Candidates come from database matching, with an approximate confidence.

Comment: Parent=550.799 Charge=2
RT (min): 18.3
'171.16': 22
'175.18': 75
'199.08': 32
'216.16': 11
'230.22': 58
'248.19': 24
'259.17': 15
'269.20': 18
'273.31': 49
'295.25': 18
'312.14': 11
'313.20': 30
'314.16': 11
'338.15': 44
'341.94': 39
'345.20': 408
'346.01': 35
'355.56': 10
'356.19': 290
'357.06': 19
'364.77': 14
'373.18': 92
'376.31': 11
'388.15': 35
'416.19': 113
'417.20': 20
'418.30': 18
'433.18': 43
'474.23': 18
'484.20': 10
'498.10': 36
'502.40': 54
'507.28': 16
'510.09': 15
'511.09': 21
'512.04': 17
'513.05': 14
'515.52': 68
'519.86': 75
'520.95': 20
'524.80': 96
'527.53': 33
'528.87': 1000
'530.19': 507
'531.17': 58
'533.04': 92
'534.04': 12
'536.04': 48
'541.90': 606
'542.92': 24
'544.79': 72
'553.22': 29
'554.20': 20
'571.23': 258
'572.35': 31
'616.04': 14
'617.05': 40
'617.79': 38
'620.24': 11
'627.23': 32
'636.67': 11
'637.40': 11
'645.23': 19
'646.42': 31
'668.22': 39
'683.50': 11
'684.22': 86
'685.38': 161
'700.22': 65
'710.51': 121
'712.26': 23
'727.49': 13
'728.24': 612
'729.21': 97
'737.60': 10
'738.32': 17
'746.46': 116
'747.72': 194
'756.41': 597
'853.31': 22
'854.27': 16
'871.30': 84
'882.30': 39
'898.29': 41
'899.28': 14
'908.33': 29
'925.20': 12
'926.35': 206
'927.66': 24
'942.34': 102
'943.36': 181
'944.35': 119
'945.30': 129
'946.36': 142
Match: [TMT6plex]-DANPTPTR (prob. 99%)
Chemical formula: C43[13C]4H78N13[15N]O16; Bond coverage: 6 of 7; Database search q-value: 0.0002; From protein: Oxysterol-binding protein-related protein 8 (Osbpl8, B9EJ86)
Ion assignments:
y1	175.18
b1	345.20
y3-NH3	356.19
y3-NH3 13C	357.06
y3	373.18
a2	388.15
b2	416.19
b2 13C	417.20
b3	530.19
b3 13C	531.17
precursor-H2O++	541.90
y5-H2O	553.22
y5	571.23
y5 13C	572.35
b4	627.23
y6-NH3	668.22
y6	685.38
b5	728.24
b5 13C	729.21
y7	756.41
b7-H2O	908.33
b7	926.35

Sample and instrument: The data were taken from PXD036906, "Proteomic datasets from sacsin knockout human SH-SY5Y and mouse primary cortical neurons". The sample was prepared from Mus musculus. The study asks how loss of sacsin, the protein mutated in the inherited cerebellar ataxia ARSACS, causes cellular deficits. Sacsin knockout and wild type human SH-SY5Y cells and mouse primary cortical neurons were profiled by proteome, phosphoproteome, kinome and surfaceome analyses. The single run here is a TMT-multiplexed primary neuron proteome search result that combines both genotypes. Proteins were subjected to digestion with trypsin. The method of fragmentation was CID. Low-resolution MS/MS; allow 0.5 m/z on fragment masses.